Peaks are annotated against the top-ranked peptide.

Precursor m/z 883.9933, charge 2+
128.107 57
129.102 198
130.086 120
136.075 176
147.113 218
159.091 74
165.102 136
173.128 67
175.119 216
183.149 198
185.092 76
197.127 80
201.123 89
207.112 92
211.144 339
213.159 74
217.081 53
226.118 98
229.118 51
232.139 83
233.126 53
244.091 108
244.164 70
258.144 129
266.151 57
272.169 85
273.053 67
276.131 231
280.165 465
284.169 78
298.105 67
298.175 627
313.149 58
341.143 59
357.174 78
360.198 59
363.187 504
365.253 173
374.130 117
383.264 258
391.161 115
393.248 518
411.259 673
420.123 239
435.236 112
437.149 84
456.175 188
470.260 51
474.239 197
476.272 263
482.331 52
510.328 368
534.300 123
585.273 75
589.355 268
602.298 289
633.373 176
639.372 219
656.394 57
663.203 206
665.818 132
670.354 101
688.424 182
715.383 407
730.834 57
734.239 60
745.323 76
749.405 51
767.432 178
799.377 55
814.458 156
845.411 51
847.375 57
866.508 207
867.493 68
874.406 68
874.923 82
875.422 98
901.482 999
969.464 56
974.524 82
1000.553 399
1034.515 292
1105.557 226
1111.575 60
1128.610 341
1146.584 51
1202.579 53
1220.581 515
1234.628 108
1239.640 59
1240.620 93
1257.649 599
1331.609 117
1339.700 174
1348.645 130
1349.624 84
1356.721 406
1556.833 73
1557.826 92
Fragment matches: 175.119 is y1 +R; 232.139 is y2 +G; 360.198 is y3 +Q; 474.239 is y4 +N; 602.298 is y5 +Q; 715.383 is y6 +L; 814.458 is y7 +V; 901.482 is y8 +S; 1000.553 is y9 +V; 1128.610 is y10 +Q; 1257.649 is y11 +E; 1356.721 is y12 +V; 1556.833 is y14 +SI; 211.144 is b2 +(+26)-LA; 298.175 is b3 +S; 411.259 is b4 +I; 510.328 is b5 +V; 639.372 is b6 +E; 767.432 is b7 +Q; 585.273 is y5-NH3; 1111.575 is y10-NH3; 1239.640 is y11-H2O; 1240.620 is y11-NH3; 1339.700 is y12-NH3; 670.354 is y12-NH3^2+; 280.165 is b3-H2O; 393.248 is b4-H2O; 183.149 is a2; 383.264 is a4; 482.331 is a5; 173.128 is internal SI-CO; 201.123 is internal SI; 213.159 is internal IV; 229.118 is internal VE; 357.174 is internal VEQ; 470.260 is internal IVEQ; 1557.826 is y14 isotope
Peptide: (+26)-LASIVEQVSVLQNQGR
Reliability: 0.90
Calculated mass: 1765.9686 Da | Mass error: +1.9 ppm | Bonds covered: 14 of 15 | Neutral mass: 1765.972 Da | Stretches of unproven order: L1-A2

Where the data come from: The sample was prepared from Mus musculus. Conditions of this sample: strain: C57BL/6; material: jejunum enterocytes. Proteins were digested with trypsin. Fragmentation by HCD.